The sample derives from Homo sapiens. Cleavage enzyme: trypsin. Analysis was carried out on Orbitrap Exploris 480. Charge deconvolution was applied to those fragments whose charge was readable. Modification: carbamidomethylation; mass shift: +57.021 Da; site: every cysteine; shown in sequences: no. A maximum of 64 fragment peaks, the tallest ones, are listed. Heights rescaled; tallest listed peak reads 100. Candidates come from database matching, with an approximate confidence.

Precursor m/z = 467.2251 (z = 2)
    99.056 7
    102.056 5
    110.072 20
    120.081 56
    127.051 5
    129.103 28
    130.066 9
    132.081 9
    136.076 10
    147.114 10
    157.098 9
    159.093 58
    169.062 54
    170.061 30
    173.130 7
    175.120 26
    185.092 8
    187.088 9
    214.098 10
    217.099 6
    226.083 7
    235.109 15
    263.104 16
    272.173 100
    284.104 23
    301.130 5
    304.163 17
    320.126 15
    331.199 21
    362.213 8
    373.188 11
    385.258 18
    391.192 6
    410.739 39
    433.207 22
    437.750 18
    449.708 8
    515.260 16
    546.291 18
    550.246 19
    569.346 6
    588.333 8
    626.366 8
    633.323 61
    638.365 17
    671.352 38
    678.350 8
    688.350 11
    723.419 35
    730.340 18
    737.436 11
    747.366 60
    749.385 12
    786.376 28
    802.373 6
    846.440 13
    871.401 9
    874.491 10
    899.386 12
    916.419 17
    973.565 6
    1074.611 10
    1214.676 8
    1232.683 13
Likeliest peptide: WNSIEER (probable, 90%)
Modifications: none | Elemental formula: C40H60N12O14 | Calculated monoisotopic mass: 932.4352 Da | Error: +0.5 ppm | Matched intensity: 26% | Bonds covered: 6 of 6 | Precursor neutral mass: 932.436 Da
What each peak is:
mz,ion
175.120,y1 +R
304.163,y2 +E
433.207,y3 +E
546.291,y4 +I
633.323,y5 +S
747.366,y6 +N
301.130,b2 +WN
730.340,y6-NH3
284.104,b2-NH3
102.056,E immonium
159.093,W immonium